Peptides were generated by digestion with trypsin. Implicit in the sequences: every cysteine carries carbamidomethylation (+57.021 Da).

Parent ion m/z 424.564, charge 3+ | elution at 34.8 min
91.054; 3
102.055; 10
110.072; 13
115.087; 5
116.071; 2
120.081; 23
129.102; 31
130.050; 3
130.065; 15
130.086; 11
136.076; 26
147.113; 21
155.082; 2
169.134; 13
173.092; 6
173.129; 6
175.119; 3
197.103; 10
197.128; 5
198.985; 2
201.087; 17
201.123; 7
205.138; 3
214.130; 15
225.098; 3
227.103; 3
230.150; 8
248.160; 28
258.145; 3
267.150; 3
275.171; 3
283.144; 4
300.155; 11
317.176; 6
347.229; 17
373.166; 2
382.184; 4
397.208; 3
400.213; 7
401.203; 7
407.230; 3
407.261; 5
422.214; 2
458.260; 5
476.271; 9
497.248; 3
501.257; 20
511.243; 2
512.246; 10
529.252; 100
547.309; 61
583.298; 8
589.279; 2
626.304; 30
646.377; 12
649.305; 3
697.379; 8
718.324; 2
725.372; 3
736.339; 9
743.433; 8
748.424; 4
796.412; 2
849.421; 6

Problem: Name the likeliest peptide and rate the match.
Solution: GRWEPVAEVTK
Match probability: 0.99

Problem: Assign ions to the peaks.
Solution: 147.113 y(1), 248.160 y(2), 347.229 y(3), 476.271 y(4), 547.309 y(5), 646.377 y(6), 743.433 y(7), 214.130 b(2), 400.213 b(3), 529.252 b(4), 626.304 b(5), 725.372 b(6), 796.412 b(7), 129.102 y(1)-H2O, 130.086 y(1)-NH3, 230.150 y(2)-H2O, 116.071 y(2)-NH3^2, 458.260 y(4)-H2O, 197.103 b(2)-NH3, 511.243 b(4)-H2O, 501.257 a(4), 697.379 a(6), 169.134 internal-PV-CO, 173.092 internal-AE-CO, 173.129 internal-VT-CO, 197.128 internal-PV, 201.087 internal-AE, 201.123 internal-VT, 227.103 internal-EP, 300.155 internal-VAE, 397.208 internal-EPVA, 401.203 internal-AEVT, 102.055 imm E
Probable second peptide in the scan: KFFLSHSSYR, charge 3, m/z 424.56; its peaks: 175.119 y(1), 512.246 y(4), 649.305 y(5), 736.339 y(6), 849.421 y(7)